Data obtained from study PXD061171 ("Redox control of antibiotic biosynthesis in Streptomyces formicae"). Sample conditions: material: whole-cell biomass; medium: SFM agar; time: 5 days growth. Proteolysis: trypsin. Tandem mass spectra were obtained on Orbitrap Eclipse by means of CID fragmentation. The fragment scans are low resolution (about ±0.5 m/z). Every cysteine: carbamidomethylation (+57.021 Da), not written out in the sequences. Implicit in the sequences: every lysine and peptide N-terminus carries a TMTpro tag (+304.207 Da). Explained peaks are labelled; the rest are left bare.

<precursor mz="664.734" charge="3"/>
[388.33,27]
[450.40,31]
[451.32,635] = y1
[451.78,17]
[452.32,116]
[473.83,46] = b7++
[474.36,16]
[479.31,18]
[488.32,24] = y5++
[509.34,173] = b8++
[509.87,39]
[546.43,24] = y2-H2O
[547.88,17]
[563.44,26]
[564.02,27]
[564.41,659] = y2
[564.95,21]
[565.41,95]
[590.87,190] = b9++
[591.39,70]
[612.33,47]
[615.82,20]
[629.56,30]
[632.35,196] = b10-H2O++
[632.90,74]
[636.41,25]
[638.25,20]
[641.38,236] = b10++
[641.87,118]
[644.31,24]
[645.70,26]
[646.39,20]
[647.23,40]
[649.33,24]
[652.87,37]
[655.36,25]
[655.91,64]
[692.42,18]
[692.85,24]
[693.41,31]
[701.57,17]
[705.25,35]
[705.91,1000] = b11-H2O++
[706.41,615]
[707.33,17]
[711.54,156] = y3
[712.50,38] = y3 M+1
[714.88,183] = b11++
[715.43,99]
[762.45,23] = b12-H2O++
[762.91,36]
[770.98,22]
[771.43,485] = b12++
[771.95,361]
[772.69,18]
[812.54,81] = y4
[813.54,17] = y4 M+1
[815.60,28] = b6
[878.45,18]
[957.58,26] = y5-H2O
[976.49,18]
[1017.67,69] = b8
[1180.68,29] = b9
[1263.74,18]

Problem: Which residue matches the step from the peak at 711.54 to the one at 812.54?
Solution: Gap 101.00: threonine (T), residue mass 101.05.

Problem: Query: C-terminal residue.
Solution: Lysine (K)

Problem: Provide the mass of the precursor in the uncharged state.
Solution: The calculation (m/z − 1.00728) × 3 returns 1991.180 Da.

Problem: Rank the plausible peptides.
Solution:
1. LLIGGGMAYTFLK (prob. 99%)

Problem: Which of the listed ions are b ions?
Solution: b6, b7, b8, b9, b10, b11 and b12.